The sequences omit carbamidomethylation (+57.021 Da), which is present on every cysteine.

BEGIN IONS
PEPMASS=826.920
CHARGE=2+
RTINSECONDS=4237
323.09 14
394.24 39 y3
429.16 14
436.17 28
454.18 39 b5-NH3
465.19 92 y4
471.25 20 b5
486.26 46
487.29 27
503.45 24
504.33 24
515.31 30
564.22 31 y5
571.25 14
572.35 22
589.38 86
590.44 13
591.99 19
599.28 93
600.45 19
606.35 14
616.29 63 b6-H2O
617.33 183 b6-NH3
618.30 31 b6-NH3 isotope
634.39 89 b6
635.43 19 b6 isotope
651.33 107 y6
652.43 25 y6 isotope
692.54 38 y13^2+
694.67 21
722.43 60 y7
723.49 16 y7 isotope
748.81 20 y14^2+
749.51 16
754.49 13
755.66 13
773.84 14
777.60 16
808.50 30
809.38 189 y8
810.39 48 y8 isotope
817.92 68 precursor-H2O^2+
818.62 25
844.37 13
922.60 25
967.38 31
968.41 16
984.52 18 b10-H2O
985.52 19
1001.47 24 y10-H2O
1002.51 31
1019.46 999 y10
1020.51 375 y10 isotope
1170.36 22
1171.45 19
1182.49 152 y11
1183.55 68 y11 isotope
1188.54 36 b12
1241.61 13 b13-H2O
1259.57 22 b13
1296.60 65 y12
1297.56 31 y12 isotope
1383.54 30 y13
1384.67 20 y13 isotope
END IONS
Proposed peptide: VGLSNYPLSASVACSK
Confidence in the match: secure, 99%
Modified residues: only the fixed ones
Monoisotopic mass: 1651.8240 Da
Matched intensity: 79%
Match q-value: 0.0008
Source protein: Ribosomal RNA small subunit methyltransferase NEP1 (EMG1, Q06287)
Taxon: Saccharomyces cerevisiae
Observed mass: 1651.825 Da
Stretches of unproven order: V1-G2, P7-L8, C14-K16

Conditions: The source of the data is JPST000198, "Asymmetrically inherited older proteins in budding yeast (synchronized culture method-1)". The specimen is from Saccharomyces cerevisiae. Digest: trypsin. Measured on LTQ Orbitrap. Fragment masses are of low resolution, good to about 0.5 m/z.